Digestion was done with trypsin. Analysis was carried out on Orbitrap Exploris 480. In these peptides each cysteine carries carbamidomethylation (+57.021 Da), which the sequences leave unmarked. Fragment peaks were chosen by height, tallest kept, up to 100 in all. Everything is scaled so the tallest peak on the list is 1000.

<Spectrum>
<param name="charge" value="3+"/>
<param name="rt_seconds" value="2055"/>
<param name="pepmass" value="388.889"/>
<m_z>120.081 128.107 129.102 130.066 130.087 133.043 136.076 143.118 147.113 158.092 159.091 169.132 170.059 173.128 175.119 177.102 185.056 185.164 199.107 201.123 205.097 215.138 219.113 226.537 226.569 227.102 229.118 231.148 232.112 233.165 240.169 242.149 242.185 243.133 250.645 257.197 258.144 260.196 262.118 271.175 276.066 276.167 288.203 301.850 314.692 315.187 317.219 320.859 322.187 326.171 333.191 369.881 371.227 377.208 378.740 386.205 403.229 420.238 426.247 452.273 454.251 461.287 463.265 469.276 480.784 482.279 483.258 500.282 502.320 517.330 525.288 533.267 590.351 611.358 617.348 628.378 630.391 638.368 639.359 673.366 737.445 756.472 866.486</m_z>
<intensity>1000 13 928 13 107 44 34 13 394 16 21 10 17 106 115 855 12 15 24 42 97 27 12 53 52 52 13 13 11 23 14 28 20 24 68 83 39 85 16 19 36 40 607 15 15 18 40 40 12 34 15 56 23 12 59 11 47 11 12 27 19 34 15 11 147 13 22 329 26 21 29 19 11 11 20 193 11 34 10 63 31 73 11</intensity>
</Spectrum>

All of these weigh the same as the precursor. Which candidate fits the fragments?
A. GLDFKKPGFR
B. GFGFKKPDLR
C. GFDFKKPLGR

B; GFGFKKPDLR. Matched b and y ions: 2 for A, 14 for B and 3 for C.

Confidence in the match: near certain, 99%
Assignments:
- 175.119: y1
- 288.203: y2
- 403.229: y3
- 500.282: y4
- 250.645: y4++
- 628.378: y5
- 314.692: y5++
- 756.472: y6
- 378.740: y6++
- 452.273: y7++
- 301.850: y7+++
- 480.784: y8++
- 320.859: y8+++
- 369.881: y9+++
- 205.097: b2
- 262.118: b3
- 333.191: b6++
- 158.092: y1-NH3
- 271.175: y2-NH3
- 386.205: y3-NH3
- 483.258: y4-NH3
- 177.102: a2
- 201.123: DL-CO internal
- 229.118: DL internal
- 257.197: KK internal
- 326.171: PDL internal
- 461.287: GFKK internal
- 469.276: KKPD internal
- 120.081: Imm-F